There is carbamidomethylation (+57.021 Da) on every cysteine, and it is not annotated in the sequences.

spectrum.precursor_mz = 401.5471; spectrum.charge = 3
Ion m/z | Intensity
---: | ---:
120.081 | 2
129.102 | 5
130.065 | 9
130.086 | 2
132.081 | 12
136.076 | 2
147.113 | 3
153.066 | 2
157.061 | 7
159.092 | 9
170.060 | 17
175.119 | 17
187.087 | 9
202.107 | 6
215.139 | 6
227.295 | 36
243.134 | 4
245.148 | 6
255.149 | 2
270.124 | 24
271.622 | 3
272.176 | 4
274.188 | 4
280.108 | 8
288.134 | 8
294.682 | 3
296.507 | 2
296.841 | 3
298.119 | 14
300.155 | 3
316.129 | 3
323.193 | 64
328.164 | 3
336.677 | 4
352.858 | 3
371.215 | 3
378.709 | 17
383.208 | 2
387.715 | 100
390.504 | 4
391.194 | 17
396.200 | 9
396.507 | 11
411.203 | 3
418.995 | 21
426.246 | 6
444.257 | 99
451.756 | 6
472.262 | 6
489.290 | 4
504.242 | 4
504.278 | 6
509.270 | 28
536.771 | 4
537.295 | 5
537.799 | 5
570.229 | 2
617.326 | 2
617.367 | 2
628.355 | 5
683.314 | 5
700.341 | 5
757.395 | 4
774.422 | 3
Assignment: EWIEGVTGRR
Confidence: 99%
Modifications: none
Theoretical neutral mass: 1201.6204 Da
Matched intensity: 56%
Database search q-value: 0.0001
Protein: Calponin-1 (CNN1, P51911)
Protein positions: 36-45
Species: Homo sapiens
Measured neutral mass: 1201.619 Da
Order not shown by the fragments: T7-R9
Fragment annotation: {"159.092": "imm. W", "175.119": "y1", "215.139": "internal IE-CO", "243.134": "internal IE", "245.148": "y4²⁺", "288.134": "a2", "294.682": "y5²⁺", "296.507": "y8³⁺", "298.119": "b2-H2O", "300.155": "internal IEG", "316.129": "b2", "323.193": "y6²⁺", "371.215": "y3-NH3", "378.709": "y7-H2O²⁺", "387.715": "y7²⁺", "411.203": "b3-H2O", "444.257": "y8²⁺", "472.262": "y4-NH3", "489.290": "y4", "537.295": "y9²⁺", "537.799": "y9²⁺ M+1", "628.355": "y6-NH3", "757.395": "y7-NH3", "774.422": "y7"}

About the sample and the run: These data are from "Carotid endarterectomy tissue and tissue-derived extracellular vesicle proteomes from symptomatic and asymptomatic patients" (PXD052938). The sample was sourced from Homo sapiens. The protease used was trypsin. Acquisition details: instrument Orbitrap Exploris 480, fragmentation HCD.